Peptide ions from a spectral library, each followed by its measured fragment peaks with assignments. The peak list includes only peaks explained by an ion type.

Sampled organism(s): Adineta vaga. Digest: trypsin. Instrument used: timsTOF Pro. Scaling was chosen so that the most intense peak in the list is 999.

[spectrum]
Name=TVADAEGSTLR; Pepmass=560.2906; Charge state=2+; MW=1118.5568
# 质荷比	相对强度	归属
919.449	999	y9
848.412	370	y8
733.385	362	y7
533.306	326	y5
662.346	291	y6
476.285	44	y4
901.442	39	y9-H2O
644.333	38	y6-H2O
1018.514	31	y10
387.187	28	b4
830.404	28	y8-H2O
716.362	26	y7-NH3
369.178	25	b4-H2O
715.377	25	y7-H2O
430.228	22	a5
440.214	21	b5-H2O
458.225	20	b5
551.285	20	precursor-H2O^2
389.250	19	y3
516.276	18	y5-NH3
460.228	17	y9^2
288.202	16	y2
451.223	15	y9-H2O^2
509.766	15	y10^2
357.179	11	int VADA
254.153	10	b3-H2O
Match confidence: secure, 99%